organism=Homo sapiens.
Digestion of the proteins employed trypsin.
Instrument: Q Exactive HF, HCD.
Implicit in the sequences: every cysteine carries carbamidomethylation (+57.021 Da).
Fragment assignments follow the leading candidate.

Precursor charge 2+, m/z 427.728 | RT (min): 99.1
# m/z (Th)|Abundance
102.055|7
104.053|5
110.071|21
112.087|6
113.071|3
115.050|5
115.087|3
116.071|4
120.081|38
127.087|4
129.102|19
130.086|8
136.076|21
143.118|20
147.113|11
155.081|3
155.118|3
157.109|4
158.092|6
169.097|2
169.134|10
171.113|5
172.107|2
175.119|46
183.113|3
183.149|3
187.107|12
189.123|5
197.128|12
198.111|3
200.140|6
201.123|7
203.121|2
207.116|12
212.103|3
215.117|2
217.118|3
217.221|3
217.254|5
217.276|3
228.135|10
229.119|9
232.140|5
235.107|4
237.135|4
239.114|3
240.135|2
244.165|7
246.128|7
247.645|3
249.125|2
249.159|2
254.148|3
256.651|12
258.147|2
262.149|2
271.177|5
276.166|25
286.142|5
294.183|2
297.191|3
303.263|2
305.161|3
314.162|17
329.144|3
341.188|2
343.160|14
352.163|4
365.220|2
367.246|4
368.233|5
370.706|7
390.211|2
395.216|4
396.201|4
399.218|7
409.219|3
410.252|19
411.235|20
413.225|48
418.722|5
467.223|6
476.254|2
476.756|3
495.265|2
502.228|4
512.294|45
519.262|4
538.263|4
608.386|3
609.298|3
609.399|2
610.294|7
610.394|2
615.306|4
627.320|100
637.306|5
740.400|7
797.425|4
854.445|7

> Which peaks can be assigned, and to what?
y5 627.32 | y3 413.23 | y1 175.12 | y4 512.29 | y2 276.17 | Imm-H 110.07 | GI-CO internal 143.12 | y5++ 314.16 | b4 343.16 | y4++ 256.65 | b3 228.14 | ID internal 229.12 | y6++ 370.71 | y7++ 399.22 | y5-NH3 610.29 | precursor 854.45 | ID-CO internal 201.12 | y6 740.40 | a3 200.14 | y1-NH3 158.09 | Imm-R-NH3 112.09 | GI internal 171.11 | b2 115.05 | GID internal 286.14 | precursor-H2O++ 418.72 | y3-NH3 396.20 | DVH internal 352.16 | VH internal 237.14 | y3-H2O 395.22 | y1-H2O 157.11 | y7 797.43 | y4-H2O++ 247.65 | HT internal 239.11 | y5-H2O++ 305.16 | y7-H2O++ 390.21 | y4-NH3 495.27

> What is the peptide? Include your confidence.
GGIDVHTR - secure

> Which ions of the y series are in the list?
y1, y2, y3, y4, y5, y6 and y7.

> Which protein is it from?
Dihydropyrimidinase-related protein 2 (DPYSL2, Q16555), residues 68 to 75.

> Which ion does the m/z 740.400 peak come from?
m/z 740.400 is y6: the last 6 residues (IDVHTR), charge 1+.